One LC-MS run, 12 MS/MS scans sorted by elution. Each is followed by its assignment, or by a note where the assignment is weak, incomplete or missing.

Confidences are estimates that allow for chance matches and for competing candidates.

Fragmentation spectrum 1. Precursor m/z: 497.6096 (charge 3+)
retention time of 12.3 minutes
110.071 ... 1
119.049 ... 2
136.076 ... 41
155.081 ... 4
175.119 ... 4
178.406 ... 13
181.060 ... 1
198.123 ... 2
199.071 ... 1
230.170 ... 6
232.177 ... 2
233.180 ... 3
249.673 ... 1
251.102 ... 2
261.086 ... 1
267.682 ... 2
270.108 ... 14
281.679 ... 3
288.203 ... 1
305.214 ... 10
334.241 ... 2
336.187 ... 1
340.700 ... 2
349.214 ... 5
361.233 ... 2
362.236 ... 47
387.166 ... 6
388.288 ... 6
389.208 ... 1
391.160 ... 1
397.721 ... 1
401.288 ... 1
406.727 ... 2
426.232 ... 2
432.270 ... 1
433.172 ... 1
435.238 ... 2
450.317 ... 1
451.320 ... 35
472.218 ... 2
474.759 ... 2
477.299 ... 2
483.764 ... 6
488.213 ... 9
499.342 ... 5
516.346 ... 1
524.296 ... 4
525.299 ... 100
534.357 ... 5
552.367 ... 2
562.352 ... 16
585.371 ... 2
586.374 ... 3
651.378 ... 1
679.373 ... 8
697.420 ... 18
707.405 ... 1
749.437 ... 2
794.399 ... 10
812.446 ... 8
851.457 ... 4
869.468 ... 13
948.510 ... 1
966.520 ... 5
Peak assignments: 451.320 y1; 534.357 y2; 267.682 y2^2+; 697.420 y3; 349.214 y3^2+; 812.446 y4; 406.727 y4^2+; 869.468 y5; 435.238 y5^2+; 966.520 y6; 483.764 y6^2+; 362.236 b1; 525.299 b2; 679.373 b4; 794.399 b5; 516.346 y2-18; 340.700 y3-17^2+; 397.721 y4-18^2+; 851.457 y5-18; 426.232 y5-18^2+; 948.510 y6-18; 474.759 y6-18^2+; 334.241 a1; 651.378 a4; 155.081 int. PG; 270.108 int. PGD; 433.172 int. YPGD; 136.076 Imm-Y; 305.214 intact tag
Shortlist: {"(+304.21)-GYPGDYT(-18.01)K(+304.21)": "strong, 90%"}
Protein's organism: Homo sapiens
Observed mass: 1489.807 Da

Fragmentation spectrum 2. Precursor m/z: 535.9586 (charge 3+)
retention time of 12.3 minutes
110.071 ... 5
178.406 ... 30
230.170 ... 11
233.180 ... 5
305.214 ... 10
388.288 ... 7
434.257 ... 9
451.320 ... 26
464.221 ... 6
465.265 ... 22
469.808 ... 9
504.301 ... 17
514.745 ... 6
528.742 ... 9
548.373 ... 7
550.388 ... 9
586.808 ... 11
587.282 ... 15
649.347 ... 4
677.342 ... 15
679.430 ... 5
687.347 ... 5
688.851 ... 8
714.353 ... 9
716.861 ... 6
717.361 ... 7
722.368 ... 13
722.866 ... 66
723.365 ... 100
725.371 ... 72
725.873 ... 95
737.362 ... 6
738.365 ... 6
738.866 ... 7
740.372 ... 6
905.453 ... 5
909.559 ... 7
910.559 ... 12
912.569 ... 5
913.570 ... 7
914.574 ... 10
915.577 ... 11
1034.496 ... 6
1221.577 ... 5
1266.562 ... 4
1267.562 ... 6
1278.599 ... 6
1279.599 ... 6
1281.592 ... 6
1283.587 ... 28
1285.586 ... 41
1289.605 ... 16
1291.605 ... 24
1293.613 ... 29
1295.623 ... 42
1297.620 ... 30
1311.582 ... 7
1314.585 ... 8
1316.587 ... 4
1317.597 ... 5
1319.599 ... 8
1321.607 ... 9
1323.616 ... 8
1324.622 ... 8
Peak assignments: 451.320 y1; 550.388 y2; 679.430 y3; 465.265 y5^2+; 586.808 y7^2+; 434.257 b1; 677.342 b3; 649.347 a3; 305.214 intact tag
Shortlist: {"(+304.21)-ENEVEEVK(+304.21) with a sodium ion in place of a proton (+21.982 Da) (unlocalised)": "weak, 40%"}
Observed mass: 1604.854 Da

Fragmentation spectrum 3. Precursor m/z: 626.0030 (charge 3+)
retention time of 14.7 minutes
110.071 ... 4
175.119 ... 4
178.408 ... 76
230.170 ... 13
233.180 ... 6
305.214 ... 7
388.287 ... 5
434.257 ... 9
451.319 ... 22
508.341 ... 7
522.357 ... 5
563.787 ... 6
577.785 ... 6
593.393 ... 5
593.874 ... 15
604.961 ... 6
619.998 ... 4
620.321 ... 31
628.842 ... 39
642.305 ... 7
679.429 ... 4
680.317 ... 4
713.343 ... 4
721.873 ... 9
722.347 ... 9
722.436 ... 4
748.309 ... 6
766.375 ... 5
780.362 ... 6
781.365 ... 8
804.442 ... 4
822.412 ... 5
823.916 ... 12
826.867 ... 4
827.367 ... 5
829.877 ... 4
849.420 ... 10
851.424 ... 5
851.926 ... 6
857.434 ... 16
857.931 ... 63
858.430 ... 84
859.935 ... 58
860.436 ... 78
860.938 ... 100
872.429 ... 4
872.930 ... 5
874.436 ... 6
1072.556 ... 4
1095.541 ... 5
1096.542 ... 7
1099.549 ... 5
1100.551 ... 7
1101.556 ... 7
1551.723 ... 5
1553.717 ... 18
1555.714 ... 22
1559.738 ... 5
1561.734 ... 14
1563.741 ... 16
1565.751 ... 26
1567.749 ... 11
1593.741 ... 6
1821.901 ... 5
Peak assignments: 451.319 y1; 522.357 y2; 593.393 y3; 722.436 y4; 1072.556 y7; 628.842 y9^2+; 721.873 y11^2+; 434.257 b1; 620.321 b3; 804.442 b5; 563.787 y8-17^2+; 619.998 parent-18^3+; 305.214 intact tag
Shortlist: {"(+304.21)-EADLAAQEEAAK(+304.21) with a sodium ion in place of a proton (+21.982 Da); the site is not settled": "weak, 40%"}
Observed mass: 1874.987 Da

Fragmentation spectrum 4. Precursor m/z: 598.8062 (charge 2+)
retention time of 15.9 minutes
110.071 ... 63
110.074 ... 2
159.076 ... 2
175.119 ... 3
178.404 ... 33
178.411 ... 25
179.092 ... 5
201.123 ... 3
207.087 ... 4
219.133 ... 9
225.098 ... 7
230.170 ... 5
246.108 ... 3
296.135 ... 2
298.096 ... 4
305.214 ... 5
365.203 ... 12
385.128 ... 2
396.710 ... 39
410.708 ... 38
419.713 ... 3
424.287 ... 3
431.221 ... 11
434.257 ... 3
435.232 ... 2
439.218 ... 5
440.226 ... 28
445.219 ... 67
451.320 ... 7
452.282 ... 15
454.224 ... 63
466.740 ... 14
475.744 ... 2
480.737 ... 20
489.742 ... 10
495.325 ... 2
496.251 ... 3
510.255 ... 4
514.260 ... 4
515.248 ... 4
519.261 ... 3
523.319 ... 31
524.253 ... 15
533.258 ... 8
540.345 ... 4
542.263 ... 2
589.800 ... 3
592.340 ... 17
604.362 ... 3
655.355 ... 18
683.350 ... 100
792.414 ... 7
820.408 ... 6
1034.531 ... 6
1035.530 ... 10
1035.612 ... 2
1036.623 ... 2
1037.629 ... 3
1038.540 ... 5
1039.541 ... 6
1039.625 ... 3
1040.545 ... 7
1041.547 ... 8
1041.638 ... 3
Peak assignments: 219.133 y2; 514.260 y5; 452.282 b1; 523.319 b2; 683.350 b3; 820.408 b4; 410.708 b4^2+; 454.224 b5^2+; 489.742 b6^2+; 533.258 b7^2+; 201.123 y2-18; 496.251 y5-18; 445.219 b5-18^2+; 480.737 b6-18^2+; 524.253 b7-18^2+; 424.287 a1; 495.325 a2; 655.355 a3; 792.414 a4; 589.800 parent-18^2+; 159.076 int. SA; 207.087 int. HS-18; 225.098 int. HS; 246.108 int. SAS; 296.135 int. HSA; 298.096 int. C(+57.02)H; 385.128 int. C(+57.02)HS; 110.071 Imm-H; 305.214 intact tag
Shortlist: {"(+304.21)-FAC(+57.02)HSASL": "very strong, 99%"}
Protein's organism: Homo sapiens
Observed mass: 1195.598 Da
Cleavage: one end was not made by the enzyme

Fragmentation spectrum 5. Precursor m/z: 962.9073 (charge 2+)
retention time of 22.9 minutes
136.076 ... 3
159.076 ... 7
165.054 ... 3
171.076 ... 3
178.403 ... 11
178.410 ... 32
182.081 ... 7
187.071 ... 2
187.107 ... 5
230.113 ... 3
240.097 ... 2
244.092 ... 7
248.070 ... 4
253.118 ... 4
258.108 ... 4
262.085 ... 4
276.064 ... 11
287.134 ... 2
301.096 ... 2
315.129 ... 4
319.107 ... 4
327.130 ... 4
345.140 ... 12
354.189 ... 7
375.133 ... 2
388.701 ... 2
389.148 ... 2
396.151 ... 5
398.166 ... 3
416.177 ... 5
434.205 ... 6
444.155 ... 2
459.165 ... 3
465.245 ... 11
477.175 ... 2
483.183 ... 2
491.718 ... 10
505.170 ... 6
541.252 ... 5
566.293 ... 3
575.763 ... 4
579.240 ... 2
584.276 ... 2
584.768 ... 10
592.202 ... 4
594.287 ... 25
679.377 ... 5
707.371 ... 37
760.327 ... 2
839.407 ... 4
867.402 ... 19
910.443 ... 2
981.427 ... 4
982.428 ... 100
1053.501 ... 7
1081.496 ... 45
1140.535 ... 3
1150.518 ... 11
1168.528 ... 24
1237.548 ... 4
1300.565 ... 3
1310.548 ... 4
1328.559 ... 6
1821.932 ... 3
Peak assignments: 182.081 y1; 253.118 y2; 465.245 b1; 594.287 b2; 707.371 b3; 867.402 b4; 982.428 b5; 1081.496 b6; 1168.528 b7; 1328.559 b8; 579.240 y6-18; 1150.518 b7-18; 1310.548 b8-18; 566.293 a2; 679.377 a3; 839.407 a4; 1053.501 a6; 1140.535 a7; 1300.565 a8; 159.076 int. TG; 187.071 int. AD; 187.107 int. VS; 230.113 int. TGA; 244.092 int. GAD; 248.070 int. SC(+57.02); 258.108 int. ADA; 262.085 int. C(+57.02)T; 276.064 int. C(+57.02)D; 301.096 int. C(+57.02)TG-18; 315.129 int. GADA; 319.107 int. C(+57.02)TG; 345.140 int. TGAD; 375.133 int. C(+57.02)DV; 389.148 int. LC(+57.02)D; 136.076 Imm-Y
Shortlist: {"(+304.21)-C(+57.02)ELC(+57.02)DVSC(+57.02)TGADAY": "very strong, 99%"}
Protein's organism: Homo sapiens
Observed mass: 1923.800 Da
Cleavage: one end was not made by the enzyme

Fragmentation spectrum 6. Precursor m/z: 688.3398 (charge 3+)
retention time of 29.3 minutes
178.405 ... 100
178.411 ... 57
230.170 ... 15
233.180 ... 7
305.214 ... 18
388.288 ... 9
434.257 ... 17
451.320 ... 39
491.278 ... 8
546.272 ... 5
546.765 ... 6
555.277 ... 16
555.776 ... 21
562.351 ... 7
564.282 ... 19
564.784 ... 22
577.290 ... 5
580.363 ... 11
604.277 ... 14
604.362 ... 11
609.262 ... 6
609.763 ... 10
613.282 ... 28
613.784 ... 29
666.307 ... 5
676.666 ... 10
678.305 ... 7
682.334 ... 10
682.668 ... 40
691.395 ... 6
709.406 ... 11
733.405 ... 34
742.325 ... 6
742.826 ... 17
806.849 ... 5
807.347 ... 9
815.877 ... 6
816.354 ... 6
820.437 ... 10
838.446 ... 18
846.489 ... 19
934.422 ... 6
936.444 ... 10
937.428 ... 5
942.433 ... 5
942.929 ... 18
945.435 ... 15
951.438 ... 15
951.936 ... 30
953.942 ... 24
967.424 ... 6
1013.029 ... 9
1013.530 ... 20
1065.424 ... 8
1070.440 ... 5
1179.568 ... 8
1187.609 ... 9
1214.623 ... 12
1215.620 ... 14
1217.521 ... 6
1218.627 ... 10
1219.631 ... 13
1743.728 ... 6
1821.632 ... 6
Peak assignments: 451.320 y1; 580.363 y2; 709.406 y3; 838.446 y4; 1217.521 y7; 609.262 y7^2+; 434.257 b1; 491.278 b2; 604.362 b3; 733.405 b4; 846.489 b5; 562.351 y2-18; 691.395 y3-18; 820.437 y4-18; 936.444 y5-17; 682.334 parent-18^3+; 682.668 parent-17^3+; 305.214 intact tag
Shortlist: {"(+304.21)-EGLELPEDEEEK(+304.21) + a calcium ion in place of two protons (+37.947 Da) (site open)": "strong, 90%"}
Observed mass: 2061.998 Da

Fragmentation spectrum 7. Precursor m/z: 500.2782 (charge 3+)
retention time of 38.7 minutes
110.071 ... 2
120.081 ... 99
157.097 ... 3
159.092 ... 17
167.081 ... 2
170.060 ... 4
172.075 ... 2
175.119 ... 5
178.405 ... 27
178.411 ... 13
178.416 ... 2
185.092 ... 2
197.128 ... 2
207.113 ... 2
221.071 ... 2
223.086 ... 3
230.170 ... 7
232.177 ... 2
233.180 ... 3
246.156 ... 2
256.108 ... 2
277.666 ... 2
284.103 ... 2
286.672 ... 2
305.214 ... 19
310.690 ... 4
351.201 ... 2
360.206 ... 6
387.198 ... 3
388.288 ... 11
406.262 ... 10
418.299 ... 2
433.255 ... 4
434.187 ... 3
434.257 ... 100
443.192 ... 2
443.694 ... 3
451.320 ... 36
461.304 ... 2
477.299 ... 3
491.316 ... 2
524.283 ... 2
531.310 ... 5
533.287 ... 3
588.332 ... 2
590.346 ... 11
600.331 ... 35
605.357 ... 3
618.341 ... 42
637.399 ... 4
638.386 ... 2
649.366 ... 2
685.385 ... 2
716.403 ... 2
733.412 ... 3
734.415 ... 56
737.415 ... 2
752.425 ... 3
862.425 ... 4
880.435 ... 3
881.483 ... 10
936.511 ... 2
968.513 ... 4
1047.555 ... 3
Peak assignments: 451.320 y1; 637.399 y2; 734.415 y3; 881.483 y4; 968.513 y5; 533.287 y6^2+; 434.257 b1; 531.310 b2; 618.341 b3; 862.425 b5; 310.690 y2-17^2+; 716.403 y3-18; 1047.555 y6-18; 524.283 y6-18^2+; 600.331 b3-18; 406.262 a1; 590.346 a3; 157.097 int. PS-28; 167.081 int. PS-18; 185.092 int. PS; 256.108 int. D(-18.01)W-28; 284.103 int. D(-18.01)W; 120.081 Imm-F; 159.092 Imm-W; 305.214 intact tag
Shortlist: {"(+304.21)-EPSFD(-18.01)WK(+304.21)": "strong, 90%"}
Protein's organism: Homo sapiens
Observed mass: 1497.813 Da

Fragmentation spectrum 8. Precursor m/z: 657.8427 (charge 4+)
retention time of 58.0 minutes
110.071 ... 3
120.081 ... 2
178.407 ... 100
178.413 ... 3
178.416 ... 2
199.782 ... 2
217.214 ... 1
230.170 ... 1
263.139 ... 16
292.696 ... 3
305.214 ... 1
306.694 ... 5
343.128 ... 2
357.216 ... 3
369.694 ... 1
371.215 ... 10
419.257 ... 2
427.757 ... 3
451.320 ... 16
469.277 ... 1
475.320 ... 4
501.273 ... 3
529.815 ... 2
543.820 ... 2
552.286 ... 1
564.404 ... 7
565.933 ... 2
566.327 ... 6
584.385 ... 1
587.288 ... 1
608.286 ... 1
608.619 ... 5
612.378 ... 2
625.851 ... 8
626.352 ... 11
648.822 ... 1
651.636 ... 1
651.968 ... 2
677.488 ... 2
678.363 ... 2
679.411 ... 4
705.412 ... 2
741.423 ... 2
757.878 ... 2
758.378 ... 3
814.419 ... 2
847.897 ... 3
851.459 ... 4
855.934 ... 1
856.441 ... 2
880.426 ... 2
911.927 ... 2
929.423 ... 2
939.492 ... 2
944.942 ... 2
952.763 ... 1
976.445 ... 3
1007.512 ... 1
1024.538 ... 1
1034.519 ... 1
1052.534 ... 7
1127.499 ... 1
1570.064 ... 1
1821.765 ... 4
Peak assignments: 451.320 y1; 564.404 y2; 677.488 y3; 475.320 b2; 612.378 b3; 306.694 b3^2+; 741.423 b4; 371.215 b4^2+; 427.757 b5^2+; 584.385 a3; 110.071 Imm-H; 305.214 intact tag
Shortlist: {"(+304.21)-LGHELMLC(+57.02)APDDQELLK(+304.21) and a potassium ion in place of a proton (+37.956 Da), position not fixed by the fragments": "strong, 90%"}
Protein's organism: Homo sapiens
Observed mass: 2627.342 Da

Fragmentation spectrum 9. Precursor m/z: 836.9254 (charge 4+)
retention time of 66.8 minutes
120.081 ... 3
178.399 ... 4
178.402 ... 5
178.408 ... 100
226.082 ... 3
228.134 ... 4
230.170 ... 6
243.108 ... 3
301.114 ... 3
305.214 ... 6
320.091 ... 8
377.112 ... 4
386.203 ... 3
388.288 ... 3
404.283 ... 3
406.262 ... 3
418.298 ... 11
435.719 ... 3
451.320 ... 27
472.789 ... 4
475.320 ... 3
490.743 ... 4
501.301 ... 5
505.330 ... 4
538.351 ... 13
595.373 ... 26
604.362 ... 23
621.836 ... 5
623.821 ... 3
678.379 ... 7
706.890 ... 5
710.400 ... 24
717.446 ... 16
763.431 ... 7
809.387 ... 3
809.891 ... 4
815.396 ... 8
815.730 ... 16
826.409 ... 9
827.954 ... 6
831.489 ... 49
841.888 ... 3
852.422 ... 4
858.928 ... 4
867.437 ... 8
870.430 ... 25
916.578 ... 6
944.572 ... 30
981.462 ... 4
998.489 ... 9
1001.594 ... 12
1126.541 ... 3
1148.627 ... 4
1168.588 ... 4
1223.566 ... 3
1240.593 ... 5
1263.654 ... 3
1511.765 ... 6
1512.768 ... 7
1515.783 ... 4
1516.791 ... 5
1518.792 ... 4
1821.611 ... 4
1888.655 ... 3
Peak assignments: 451.320 y1; 538.351 y2; 595.373 y3; 710.400 y4; 870.430 y5; 435.719 y5^2+; 998.489 y6; 1126.541 y7; 1240.593 y8; 418.298 b1; 475.320 b2; 604.362 b3; 717.446 b4; 831.489 b5; 944.572 b6; 1001.594 b7; 1148.627 b8; 1263.654 b9; 852.422 y5-18; 981.462 y6-17; 490.743 y6-18^2+; 1223.566 y8-17; 916.578 a6; 228.134 int. LN; 243.108 int. NQ; 301.114 int. GNE; 320.091 int. GM(+15.99)D; 377.112 int. GM(+15.99)DG; 386.203 int. SALN; 305.214 intact tag
Shortlist: {"(+304.21)-LGELNIGM(+15.99)DGLGNEVSALNQQC(+57.02)N(+0.98)GSK(+304.21) picked at isotope +1": "strong, 90%"}
Protein's organism: Homo sapiens
Observed mass: 3343.672 Da (M+1 peak)

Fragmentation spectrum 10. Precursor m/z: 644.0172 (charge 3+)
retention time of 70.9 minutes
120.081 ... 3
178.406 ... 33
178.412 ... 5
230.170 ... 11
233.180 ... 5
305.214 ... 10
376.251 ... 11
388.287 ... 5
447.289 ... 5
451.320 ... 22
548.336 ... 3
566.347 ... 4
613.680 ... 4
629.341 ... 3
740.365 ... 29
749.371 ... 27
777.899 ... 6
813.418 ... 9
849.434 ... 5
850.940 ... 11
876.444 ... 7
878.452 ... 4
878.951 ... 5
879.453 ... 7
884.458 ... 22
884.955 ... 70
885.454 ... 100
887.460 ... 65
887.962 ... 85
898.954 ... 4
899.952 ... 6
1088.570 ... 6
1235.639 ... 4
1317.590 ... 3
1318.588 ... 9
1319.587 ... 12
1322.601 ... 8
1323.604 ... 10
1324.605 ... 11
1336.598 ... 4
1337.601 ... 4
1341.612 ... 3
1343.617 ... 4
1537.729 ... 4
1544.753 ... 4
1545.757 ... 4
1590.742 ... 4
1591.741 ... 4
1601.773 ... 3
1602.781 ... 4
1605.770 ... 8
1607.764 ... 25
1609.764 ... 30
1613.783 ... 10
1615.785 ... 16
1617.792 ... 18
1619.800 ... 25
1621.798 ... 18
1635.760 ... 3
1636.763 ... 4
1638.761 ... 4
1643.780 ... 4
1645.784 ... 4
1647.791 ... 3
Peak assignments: 451.320 y1; 1088.570 y7; 1235.639 y8; 777.899 y11^2+; 376.251 b1; 447.289 b2; 548.336 b3; 120.081 Imm-F; 305.214 intact tag
Shortlist: {"(+304.21)-AATFFGC(+57.02)IGIDK(+304.21) with a sodium ion in place of a proton (+21.982 Da); the site is not settled": "weak, 40%"}
Observed mass: 1929.030 Da

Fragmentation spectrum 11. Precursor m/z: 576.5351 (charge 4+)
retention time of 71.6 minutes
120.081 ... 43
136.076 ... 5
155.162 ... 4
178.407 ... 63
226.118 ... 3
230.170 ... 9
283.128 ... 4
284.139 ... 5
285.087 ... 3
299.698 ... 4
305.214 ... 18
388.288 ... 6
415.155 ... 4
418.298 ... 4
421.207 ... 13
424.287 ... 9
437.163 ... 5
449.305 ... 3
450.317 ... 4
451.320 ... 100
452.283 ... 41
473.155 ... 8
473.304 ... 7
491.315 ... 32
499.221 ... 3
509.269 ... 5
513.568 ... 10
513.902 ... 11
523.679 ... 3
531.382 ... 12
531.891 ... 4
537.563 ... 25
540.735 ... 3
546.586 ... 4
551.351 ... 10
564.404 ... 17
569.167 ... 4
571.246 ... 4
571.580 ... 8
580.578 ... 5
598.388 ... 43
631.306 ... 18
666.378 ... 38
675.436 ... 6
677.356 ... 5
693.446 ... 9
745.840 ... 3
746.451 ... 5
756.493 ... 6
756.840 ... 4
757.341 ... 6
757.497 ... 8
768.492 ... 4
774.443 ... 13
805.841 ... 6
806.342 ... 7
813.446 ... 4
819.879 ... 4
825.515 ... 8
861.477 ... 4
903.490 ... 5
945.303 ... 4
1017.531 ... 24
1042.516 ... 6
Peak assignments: 451.320 y1; 564.404 y2; 693.446 y3; 631.306 y8^2+; 745.840 y10^2+; 452.283 b1; 551.351 b2; 666.378 b3; 813.446 b4; 1042.516 b6; 675.436 y3-18; 424.287 a1; 569.167 int. PNFGD(+37.95); 120.081 Imm-F; 305.214 intact tag
Shortlist: {"(+304.21)-FVDFNDPNFGDELK(+304.21) plus a calcium ion in place of two protons (+37.947 Da), site not determined": "strong, 90%"}
Protein's organism: Homo sapiens
Observed mass: 2302.111 Da

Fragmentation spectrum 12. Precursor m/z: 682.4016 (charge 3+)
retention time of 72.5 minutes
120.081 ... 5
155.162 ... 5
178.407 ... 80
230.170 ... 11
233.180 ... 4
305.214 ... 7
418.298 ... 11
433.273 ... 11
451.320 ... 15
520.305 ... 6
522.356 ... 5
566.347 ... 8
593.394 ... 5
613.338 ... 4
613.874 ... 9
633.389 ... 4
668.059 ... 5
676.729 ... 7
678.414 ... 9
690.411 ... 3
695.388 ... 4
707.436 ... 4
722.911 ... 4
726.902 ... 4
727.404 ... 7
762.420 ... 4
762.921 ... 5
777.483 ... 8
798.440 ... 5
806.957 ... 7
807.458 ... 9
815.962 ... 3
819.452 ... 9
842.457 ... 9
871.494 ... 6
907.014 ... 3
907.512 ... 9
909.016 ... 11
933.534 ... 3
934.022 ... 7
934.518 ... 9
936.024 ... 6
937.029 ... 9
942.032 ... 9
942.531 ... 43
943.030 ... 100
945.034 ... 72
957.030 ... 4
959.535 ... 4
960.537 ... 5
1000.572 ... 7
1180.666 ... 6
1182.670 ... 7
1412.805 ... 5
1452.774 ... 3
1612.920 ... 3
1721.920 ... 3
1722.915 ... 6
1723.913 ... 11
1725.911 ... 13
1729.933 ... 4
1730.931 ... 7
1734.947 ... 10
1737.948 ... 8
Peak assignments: -
Shortlist: unidentified
Observed mass: 2044.183 Da

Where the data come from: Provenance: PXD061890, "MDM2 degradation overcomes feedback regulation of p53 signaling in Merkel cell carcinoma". In terms of species, the sample is from Homo sapiens. The study tests whether degrading MDM2 (KTX-049, KT-253) activates p53 more potently than inhibiting it (DS-3032) in Merkel cell carcinoma. In this dataset, virus-positive MCC cell lines MKL-1 and WaGa were treated in triplicate with DMSO, KTX-049 or DS-3032 for 1 or 24 h. Their proteomes were profiled by TMT multiplexing, with each run being one fraction of a cell-line plex. Peptides were generated by digestion with trypsin. The instrument in this experiment was Orbitrap Fusion Lumos; ions were fragmented by HCD.